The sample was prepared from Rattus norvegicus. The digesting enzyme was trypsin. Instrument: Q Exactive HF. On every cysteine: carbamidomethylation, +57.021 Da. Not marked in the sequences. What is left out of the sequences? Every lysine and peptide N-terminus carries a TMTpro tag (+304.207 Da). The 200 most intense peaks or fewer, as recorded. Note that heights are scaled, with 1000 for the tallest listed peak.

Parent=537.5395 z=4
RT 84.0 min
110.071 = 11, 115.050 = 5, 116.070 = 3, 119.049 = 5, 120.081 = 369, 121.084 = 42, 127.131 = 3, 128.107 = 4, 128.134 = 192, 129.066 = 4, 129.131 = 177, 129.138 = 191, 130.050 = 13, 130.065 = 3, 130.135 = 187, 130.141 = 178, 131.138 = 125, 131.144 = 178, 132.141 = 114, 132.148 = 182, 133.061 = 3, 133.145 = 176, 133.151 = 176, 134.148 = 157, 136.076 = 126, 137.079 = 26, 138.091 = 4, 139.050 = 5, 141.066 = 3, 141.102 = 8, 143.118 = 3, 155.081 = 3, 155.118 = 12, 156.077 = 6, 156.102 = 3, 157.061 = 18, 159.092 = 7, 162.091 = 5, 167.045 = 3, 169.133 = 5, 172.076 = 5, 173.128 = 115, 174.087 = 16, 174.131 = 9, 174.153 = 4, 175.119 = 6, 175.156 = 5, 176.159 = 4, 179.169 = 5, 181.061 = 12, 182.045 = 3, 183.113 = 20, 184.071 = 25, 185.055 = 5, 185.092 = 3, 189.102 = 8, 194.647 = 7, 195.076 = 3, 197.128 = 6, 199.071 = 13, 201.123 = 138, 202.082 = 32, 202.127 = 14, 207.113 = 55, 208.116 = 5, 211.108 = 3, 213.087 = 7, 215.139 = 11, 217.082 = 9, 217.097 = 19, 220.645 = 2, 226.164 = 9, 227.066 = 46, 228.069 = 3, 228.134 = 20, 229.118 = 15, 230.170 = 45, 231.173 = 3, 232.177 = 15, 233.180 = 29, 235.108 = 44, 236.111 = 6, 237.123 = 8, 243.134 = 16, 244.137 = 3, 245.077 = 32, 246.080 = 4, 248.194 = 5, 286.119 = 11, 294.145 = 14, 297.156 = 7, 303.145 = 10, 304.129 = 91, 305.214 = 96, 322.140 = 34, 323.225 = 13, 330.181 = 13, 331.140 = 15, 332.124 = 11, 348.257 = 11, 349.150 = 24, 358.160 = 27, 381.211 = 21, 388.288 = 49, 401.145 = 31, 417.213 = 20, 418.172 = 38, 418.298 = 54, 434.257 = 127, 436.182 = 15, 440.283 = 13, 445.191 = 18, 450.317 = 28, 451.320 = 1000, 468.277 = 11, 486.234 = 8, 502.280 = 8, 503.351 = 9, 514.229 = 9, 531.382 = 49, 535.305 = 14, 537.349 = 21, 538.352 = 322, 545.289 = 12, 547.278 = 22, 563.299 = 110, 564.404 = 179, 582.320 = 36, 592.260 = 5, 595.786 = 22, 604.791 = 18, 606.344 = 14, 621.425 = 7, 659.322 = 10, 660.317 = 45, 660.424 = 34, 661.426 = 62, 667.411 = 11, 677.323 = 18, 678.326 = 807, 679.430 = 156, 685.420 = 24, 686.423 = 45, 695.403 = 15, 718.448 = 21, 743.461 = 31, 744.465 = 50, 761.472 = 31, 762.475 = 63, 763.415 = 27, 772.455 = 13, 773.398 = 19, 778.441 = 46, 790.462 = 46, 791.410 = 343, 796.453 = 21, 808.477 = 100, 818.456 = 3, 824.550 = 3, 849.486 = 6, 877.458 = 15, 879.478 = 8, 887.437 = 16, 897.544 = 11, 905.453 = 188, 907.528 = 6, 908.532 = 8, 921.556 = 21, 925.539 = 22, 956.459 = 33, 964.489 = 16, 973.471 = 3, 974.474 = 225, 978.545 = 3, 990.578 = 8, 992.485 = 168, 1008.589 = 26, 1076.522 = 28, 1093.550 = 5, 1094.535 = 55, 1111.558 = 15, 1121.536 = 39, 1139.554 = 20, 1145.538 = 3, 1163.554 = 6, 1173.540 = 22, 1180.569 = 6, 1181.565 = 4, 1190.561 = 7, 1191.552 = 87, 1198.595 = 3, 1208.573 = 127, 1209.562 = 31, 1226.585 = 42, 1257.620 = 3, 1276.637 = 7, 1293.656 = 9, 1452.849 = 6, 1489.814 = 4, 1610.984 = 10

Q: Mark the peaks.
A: 451.320 (y1) | 226.164 (y1^2+) | 564.404 (y2) | 679.430 (y3) | 808.477 (y4) | 921.556 (y5) | 1008.589 (y6) | 434.257 (b1) | 563.299 (b2) | 678.326 (b3) | 791.410 (b4) | 905.453 (b5) | 992.485 (b6) | 1139.554 (b7) | 1226.585 (b8) | 661.426 (y3-H2O) | 790.462 (y4-H2O) | 990.578 (y6-H2O) | 545.289 (b2-H2O) | 660.317 (b3-H2O) | 773.398 (b4-H2O) | 887.437 (b5-H2O) | 974.474 (b6-H2O) | 1121.536 (b7-H2O) | 1208.573 (b8-H2O) | 535.305 (a2) | 763.415 (a4) | 877.458 (a5) | 964.489 (a6) | 1111.558 (a7) | 1198.595 (a8) | 173.128 (SI-CO internal) | 174.087 (NS-CO internal) | 183.113 (SI-H2O internal) | 184.071 (NS-H2O internal) | 201.123 (SI internal) | 202.082 (NS internal) | 207.113 (SF-CO internal) | 215.139 (IE-CO internal) | 217.082 (ED-CO internal) | 217.097 (SF-H2O internal) | 227.066 (ED-H2O internal) | 228.134 (LN internal) | 229.118 (DL internal) | 235.108 (SF internal) | 243.134 (IE internal) | 245.077 (ED internal) | 304.129 (SFS-H2O internal) | 322.140 (SFS internal) | 331.140 (NSF-H2O internal) | 349.150 (NSF internal) | 358.160 (EDL internal) | 436.182 (NSFS internal) | 445.191 (SIED internal) | 120.081 (immonium F) | 305.214 (intact tag) | 127.131 (tag reporter) | 128.134 (tag reporter) | 129.131 (tag reporter) | 129.138 (tag reporter) | 130.135 (tag reporter) | 130.141 (tag reporter) | 131.138 (tag reporter) | 131.144 (tag reporter) | 132.141 (tag reporter) | 132.148 (tag reporter) | 133.145 (tag reporter) | 133.151 (tag reporter) | 134.148 (tag reporter) | 121.084 (immonium F M+1) | 174.131 (SI-CO internal M+1) | 202.127 (SI internal M+1) | 208.116 (SF-CO internal M+1) | 228.069 (ED-H2O internal M+1) | 236.111 (SF internal M+1) | 244.137 (IE internal M+1) | 246.080 (ED internal M+1)

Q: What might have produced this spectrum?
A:
1. EEDLNSFSIEDLK (99%)

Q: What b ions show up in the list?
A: b1, b2, b3, b4, b5, b6, b7 and b8.

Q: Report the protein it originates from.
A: Leukotriene A-4 hydrolase (Lta4h, P30349), residues 481 to 493.